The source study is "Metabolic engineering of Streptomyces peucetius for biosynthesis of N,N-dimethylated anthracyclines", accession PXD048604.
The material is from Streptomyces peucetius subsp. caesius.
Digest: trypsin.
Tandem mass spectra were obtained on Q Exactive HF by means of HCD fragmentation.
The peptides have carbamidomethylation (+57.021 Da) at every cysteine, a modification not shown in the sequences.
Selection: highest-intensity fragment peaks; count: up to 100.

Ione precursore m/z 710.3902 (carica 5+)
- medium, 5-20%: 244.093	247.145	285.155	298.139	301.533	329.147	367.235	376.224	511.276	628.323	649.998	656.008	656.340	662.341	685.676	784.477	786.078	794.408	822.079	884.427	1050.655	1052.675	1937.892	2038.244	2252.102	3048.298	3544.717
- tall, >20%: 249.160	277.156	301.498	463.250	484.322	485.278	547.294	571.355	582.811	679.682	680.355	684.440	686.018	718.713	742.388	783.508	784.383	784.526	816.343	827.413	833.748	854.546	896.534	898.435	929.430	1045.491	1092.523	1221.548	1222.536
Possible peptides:
#1 RRPASAGSAAPAAPAPASHGTTAVAESGPVAVISPLVR: high, 90%
Chemical formula: C153H255N49O48
Calculated mass: 3546.9019 Da
Mass error: +3.6 ppm
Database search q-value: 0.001
Stretches of unproven order: R1-A10, P11-A12, P14-S18, H19-T21, T22-A23, E26-G28, P29-V30, P35-R38
Marked peaks: y6 = 684.440; y7 = 783.508; y8 = 854.546; y5 = 571.355; b13 2+ = 582.811; y4 = 484.322; b24 3+ = 718.713; b25 3+ = 742.388; b10 2+ = 463.250; b12 2+ = 547.294; b21 3+ = 628.323; y10 = 1050.655; b18 2+ = 794.408; b23 3+ = 685.676; internal-PVAV = 367.235